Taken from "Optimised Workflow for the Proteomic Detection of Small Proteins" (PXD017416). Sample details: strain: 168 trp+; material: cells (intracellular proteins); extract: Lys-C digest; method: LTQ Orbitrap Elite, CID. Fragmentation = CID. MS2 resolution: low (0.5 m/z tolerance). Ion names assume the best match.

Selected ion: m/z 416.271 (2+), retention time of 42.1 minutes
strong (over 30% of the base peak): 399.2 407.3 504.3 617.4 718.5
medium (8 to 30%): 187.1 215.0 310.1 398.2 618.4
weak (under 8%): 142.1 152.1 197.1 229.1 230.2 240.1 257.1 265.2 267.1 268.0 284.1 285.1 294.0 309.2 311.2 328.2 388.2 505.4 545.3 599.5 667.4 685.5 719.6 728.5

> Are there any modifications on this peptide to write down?
No, there is none to report.

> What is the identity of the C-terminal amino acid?
Lysine, written K.

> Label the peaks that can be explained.
504.3,y4
617.4,y5
309.2,y5^2+
718.5,y6
215.0,b2
685.5,b6
197.1,b2-H2O
310.1,b3-H2O
667.4,b6-H2O
187.1,a2
505.4,y4 13C
618.4,y5 13C
719.6,y6 13C

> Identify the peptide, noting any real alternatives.
ITIPIFK, probability 0.99